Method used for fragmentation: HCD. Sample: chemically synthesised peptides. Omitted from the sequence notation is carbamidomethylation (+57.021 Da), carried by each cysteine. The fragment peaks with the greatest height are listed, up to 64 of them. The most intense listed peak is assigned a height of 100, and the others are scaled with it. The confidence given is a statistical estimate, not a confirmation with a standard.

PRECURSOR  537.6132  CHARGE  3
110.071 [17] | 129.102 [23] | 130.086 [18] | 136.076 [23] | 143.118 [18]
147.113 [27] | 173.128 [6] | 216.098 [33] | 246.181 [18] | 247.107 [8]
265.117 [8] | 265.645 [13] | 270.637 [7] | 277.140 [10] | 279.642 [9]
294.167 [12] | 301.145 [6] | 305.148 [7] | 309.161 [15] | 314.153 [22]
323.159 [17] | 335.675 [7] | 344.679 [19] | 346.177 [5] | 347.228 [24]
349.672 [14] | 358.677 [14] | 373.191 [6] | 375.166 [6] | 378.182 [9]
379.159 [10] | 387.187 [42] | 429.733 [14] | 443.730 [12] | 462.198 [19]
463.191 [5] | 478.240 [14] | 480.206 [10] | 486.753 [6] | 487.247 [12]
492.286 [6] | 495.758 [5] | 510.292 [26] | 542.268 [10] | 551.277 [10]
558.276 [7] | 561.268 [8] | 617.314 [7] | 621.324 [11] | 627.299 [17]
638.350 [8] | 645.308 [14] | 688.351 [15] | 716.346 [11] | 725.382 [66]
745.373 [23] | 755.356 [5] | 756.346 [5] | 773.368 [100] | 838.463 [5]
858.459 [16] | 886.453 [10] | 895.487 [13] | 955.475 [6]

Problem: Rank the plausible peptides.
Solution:
#1 HRYTSAGISQYTVK, 0.99

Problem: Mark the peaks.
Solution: 773.368 = b7+, 725.382 = y6+, 387.187 = b7++, 216.098 = int(SQ), 147.113 = y1+, 510.292 = y4+, 347.228 = y3+, 136.076 = imm. Y, 129.102 = y1-H2O+, 745.373 = a7+, 314.153 = b5-H2O++, 246.181 = y2+, 130.086 = y1-NH3+, 110.071 = imm. H, 627.299 = b5-H2O+, 323.159 = b5++, 858.459 = a8+, 688.351 = a6+, 358.677 = b6++, 645.308 = b5+, 478.240 = b9-H2O++, 349.672 = b6-H2O++, 895.487 = y8+, 487.247 = b9++, 294.167 = b2+, 443.730 = b8++, 716.346 = b6+, 621.324 = y5-NH3+, 277.140 = b2-NH3+, 480.206 = int(SQYT), 542.268 = b10-H2O++, 379.159 = int(SQY), 886.453 = b8+, 551.277 = b10++, 279.642 = b4++, 378.182 = b7-H2O++, 638.350 = y5+, 247.107 = int(YT-H2O), 265.117 = int(YT), 270.637 = b4-H2O++, 617.314 = a5+, 558.276 = b4+, 955.475 = b9-H2O+, 492.286 = y4-H2O+, 838.463 = y7+, 756.346 = b7-NH3+, 755.356 = b7-H2O+